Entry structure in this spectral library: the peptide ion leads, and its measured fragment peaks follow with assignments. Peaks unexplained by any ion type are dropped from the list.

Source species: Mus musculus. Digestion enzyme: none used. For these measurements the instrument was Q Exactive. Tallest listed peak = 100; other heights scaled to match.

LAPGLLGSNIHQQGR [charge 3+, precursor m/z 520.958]
1376.7452/100 = y13
996.4940/67 = y9
110.0716/64 = H immonium
1279.6838/53 = y12
1109.5806/53 = y10
625.3149/44 = y5
268.1649/25 = int PGL
488.2564/20 = y4
157.1332/16 = a2
175.1190/16 = y1
611.8353/10 = y11++
Posterior probability: 99%

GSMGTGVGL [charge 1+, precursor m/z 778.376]
572.2473/100 = b7-H2O
760.3638/26 = parent-H2O
473.1791/23 = b6-H2O
629.2672/21 = b8-H2O
590.2568/21 = b7
562.2606/16 = a7
416.1577/15 = b5-H2O
315.1651/13 = int GTGV
129.1020/11 = int GV-CO
634.3203/10 = y7
446.2605/9 = y5
503.2827/9 = y6
491.1899/8 = b6
434.1680/8 = b5
189.1228/8 = y2
485.2703/7 = y6-H2O
647.2784/6 = b8
345.2120/5 = y4
258.1440/5 = int TGV
616.3069/5 = y7-H2O
157.0967/4 = int GV
216.0973/4 = int GTG
104.0529/4 = M immonium
159.0769/4 = int GT
327.2029/3 = y4-H2O
Posterior probability: 99%

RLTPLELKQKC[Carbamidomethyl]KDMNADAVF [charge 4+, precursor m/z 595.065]
2113.0996/100 = b18
166.0870/93 = y1
120.0817/90 = F immonium
2042.0657/48 = b17
1927.0394/34 = b16
2096.0762/31 = b18-NH3
2212.1641/28 = b19
710.4222/27 = b6
1855.9930/15 = b15
1910.0121/14 = b16-NH3
823.5067/13 = b7
371.2414/12 = b3
1079.6643/10 = b9
2085.1050/10 = a18
581.3857/8 = b5
1061.6562/8 = b9-H2O
2184.1702/7 = a19
1838.9744/7 = b15-NH3
265.1556/7 = y2
2194.1411/7 = b19-H2O
440.2987/7 = a4
951.6049/6 = b8
1610.9065/6 = b13
468.3006/5 = b4
1207.7637/5 = b10
187.0721/5 = int AD
143.1183/5 = int AV-CO
186.0881/5 = int NA
1741.9570/5 = b14
1495.8900/4 = b12
242.1879/4 = int LK
159.0771/3 = int AD-CO
158.0931/3 = int NA-CO
102.0558/3 = E immonium
104.0536/3 = M immonium
705.0375/2 = b18+++
795.5143/2 = a7
258.1093/2 = int ADA
246.0915/2 = int MN
101.0719/2 = Q immonium
171.1130/2 = int AV
301.1160/2 = int NAD
270.1932/2 = b2
432.1576/2 = int DMNA
Posterior probability: 99%